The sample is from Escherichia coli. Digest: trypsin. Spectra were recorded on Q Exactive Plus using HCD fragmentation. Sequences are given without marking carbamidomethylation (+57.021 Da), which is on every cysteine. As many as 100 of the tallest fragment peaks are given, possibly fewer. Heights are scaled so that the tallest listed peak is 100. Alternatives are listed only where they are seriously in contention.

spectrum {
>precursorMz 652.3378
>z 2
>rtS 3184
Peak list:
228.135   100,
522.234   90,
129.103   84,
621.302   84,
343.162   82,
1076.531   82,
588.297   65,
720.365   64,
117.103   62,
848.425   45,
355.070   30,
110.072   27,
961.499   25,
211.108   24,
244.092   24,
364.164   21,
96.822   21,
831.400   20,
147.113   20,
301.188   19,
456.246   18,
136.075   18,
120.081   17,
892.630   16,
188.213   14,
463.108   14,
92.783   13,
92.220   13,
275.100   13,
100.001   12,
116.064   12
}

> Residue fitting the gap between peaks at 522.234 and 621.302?
Taking the difference yields 99.068, in agreement with valine (V), residue mass 99.068.

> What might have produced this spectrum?
VQDLQVVGTCGK - firm, 99%

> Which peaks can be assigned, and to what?
| m/z | ion |
|---|---|
| 228.135 | b2 |
| 522.234 | y5 |
| 129.103 | y1-H2O |
| 621.302 | y6 |
| 343.162 | b3 |
| 1076.531 | y10 |
| 720.365 | y7 |
| 848.425 | y8 |
| 961.499 | y9 |
| 211.108 | b2-NH3 |
| 244.092 | QD internal |
| 364.164 | y3 |
| 831.400 | y8-NH3 |
| 147.113 | y1 |
| 456.246 | b4 |

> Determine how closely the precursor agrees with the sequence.
m/z (calc) = 652.3374; error = +0.7 ppm.

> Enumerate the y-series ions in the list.
y1, y3, y5, y6, y7, y8, y9 and y10.

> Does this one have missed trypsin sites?
Zero.

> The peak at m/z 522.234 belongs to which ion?
Peak m/z 522.234 -> y5: the last 5 residues (GTCGK), charge 1+.